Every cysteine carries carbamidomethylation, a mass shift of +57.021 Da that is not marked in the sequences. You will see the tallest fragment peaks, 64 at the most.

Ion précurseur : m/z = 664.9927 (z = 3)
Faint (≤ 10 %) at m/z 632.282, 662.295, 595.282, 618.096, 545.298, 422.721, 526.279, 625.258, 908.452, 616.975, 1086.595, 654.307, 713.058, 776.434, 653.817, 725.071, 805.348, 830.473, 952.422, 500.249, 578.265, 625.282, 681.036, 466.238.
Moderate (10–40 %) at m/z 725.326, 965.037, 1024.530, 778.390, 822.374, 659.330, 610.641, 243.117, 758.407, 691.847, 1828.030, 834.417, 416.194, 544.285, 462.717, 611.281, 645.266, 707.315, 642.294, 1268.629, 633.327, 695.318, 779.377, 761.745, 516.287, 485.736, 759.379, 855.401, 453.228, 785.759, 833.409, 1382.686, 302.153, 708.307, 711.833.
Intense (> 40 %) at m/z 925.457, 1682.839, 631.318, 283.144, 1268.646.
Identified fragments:
544.285: y4
631.318: y5
778.390: y6
925.457: y7
1024.530: y8
1268.646: y10
1382.686: y11
691.847: y11 2+
1682.839: y14
610.641: y15 3+
611.281: b5
725.326: b6
822.374: b7
526.279: y4-H2O
833.409: y14-NH3 2+
707.315: b6-H2O
708.307: b6-NH3
805.348: b7-NH3
952.422: b8-NH3
283.144: a2
First choice: YFTAQNPFVFFSPYHK
How sure: very high
Elemental formula: C100H129N21O23
Theoretical neutral mass: 1991.9570 Da
Mass error: -0.4 ppm
Intensity explained: 53%
Bonds covered: 10 of 15
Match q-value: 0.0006
Protein: TonB-linked outer membrane protein, SusC/RagA family (SAMN05444388_11739, A0A1M5VFT2)
Termini: one end was not made by the enzyme

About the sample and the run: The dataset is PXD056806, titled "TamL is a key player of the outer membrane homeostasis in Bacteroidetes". The sample comes from Flavobacterium johnsoniae. Sample conditions: medium: CYE medium. Cleavage enzyme: trypsin. The measurements were made on timsTOF Pro.